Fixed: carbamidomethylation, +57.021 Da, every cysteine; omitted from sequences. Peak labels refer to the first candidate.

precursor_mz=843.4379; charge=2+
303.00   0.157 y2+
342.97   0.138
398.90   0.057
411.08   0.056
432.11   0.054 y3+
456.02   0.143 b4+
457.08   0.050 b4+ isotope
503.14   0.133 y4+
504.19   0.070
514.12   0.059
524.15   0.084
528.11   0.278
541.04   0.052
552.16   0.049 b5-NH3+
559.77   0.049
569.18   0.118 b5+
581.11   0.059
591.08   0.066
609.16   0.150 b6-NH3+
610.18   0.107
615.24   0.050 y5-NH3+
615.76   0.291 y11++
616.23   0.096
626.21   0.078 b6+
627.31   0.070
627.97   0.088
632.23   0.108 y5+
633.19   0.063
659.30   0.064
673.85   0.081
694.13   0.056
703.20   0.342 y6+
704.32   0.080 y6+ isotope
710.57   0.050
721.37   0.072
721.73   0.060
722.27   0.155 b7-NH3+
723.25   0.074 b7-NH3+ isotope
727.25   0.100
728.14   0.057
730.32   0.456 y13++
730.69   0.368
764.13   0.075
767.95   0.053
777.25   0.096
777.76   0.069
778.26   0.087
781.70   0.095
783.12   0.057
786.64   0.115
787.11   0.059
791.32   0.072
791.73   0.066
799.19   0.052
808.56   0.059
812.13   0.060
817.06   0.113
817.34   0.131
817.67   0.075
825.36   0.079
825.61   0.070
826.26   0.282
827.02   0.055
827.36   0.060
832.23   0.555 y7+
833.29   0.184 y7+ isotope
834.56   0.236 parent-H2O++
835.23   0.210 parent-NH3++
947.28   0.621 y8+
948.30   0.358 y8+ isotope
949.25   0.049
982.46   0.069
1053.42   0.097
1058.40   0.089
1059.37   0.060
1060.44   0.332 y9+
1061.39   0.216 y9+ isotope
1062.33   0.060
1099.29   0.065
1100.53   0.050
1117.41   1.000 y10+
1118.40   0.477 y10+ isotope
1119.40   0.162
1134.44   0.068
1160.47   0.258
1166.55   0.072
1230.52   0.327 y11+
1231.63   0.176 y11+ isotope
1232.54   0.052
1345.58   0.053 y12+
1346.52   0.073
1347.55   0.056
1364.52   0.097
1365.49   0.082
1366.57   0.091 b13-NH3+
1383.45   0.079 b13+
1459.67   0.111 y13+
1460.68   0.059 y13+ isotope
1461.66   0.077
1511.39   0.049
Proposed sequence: ILNDLGIDEAEAEKR - near certain
Molecular formula: C71H120N20O27
Mass error: -1.1 ppm
Share of listed intensity explained: 57%
Backbone bonds with an ion: 12 of 14
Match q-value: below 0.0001
Measured neutral mass: 1684.861 Da
Order not shown by the fragments: K14-R15

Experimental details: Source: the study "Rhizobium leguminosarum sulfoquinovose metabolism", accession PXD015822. Species of origin: Rhizobium cf. leguminosarum. The study examines how Rhizobium leguminosarum metabolises sulfoquinovose by comparing whole-cell proteomes of cultures grown with and without sulfoquinovose. Five biological replicates per growth condition were analysed by label-free quantification. Experimental condition: material: whole cell lysate; treatment: sulfoquinovose. The enzyme used for digestion was trypsin. Precursors were fragmented using CID; instrument: LTQ Orbitrap Elite. MS2 resolution: low (0.5 m/z tolerance).